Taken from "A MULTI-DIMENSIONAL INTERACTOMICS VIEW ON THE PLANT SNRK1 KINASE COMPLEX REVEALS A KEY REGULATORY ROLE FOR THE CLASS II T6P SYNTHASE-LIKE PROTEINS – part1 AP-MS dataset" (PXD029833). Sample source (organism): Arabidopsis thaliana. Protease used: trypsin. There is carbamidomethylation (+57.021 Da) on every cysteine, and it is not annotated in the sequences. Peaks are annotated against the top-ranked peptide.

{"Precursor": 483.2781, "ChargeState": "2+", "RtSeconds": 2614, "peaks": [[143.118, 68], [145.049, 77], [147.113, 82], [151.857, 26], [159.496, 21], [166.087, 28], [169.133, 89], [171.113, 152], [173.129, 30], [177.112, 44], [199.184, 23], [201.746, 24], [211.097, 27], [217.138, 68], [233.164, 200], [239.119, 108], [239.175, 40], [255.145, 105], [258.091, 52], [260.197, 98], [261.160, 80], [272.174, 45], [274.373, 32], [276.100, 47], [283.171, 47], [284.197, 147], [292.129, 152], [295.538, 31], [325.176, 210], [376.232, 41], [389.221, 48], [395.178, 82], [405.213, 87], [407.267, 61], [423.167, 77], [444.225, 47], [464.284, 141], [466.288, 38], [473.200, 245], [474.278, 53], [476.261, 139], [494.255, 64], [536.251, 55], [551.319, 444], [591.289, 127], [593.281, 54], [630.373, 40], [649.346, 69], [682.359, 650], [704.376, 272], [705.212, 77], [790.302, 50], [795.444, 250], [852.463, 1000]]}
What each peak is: [(147.113, "y1"), (260.197, "y2"), (407.267, "y3"), (464.284, "y4"), (551.319, "y5"), (682.359, "y6"), (795.444, "y7"), (852.463, "y8"), (171.113, "b2"), (284.197, "b3"), (389.221, "y7-H2O++"), (143.118, "a2"), (474.278, "prec-H2O++"), (233.164, "int(FI-CO)"), (258.091, "int(MSG-H2O)"), (261.160, "int(FI)"), (276.100, "int(MSG)"), (292.129, "int(SGF)"), (405.213, "int(SGFI)"), (423.167, "int(MSGF)")]
Putative IDs:
  LGLMSGFIK (confidence 0.99)
Formula: C45H76N10O11S
Stretches of unproven order: none